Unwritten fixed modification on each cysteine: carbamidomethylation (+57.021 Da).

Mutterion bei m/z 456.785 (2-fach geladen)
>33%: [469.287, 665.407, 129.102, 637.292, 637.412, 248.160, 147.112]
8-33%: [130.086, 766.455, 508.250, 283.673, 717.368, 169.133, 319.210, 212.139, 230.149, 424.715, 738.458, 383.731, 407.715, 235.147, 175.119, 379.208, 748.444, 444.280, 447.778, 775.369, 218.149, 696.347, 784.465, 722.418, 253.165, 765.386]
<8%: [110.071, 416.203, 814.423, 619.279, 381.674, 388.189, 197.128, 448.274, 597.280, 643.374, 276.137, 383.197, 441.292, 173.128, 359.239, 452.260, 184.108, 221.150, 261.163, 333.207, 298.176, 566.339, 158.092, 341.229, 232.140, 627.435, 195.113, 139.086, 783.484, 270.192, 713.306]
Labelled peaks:
147.11: y1 +K
248.16: y2 +T
444.28: y4 +PV
643.37: y6 +AQ
270.19: b2 +LR
341.23: b3 +A
469.29: b4 +Q
235.15: b4^2+
566.34: b5 +P
283.67: b5^2+
665.41: b6 +V
333.21: b6^2+
766.46: b7 +T
383.73: b7^2+
129.10: y1-H2O
130.09: y1-NH3
230.15: y2-H2O
253.17: b2-NH3
452.26: b4-NH3
748.44: b7-H2O
441.29: a4
637.41: a6
738.46: a7
447.78: parent-H2O^2+
448.27: parent-NH3^2+
169.13: int. PV-CO
197.13: int. PV
298.18: int. PVT
Leading candidate: LRAQPVTK
Assignment confidence: 0.99
Could also be: none found
Explained intensity: 64% | Bonds covered: 6 of 7 | Protein: GTPase IMAP family member 8 (GIMAP8, Q8ND71) | Protein positions: 468-475 | Neutral mass: 911.555 Da

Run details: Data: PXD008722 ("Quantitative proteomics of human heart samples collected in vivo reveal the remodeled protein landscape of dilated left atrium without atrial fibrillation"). organism=Homo sapiens. Recorded for this sample: material: right atrium biopsy; clinical group: mitral valve regurgitation; fraction: 12. Digestion protease: trypsin. Measured on Q Exactive (HCD).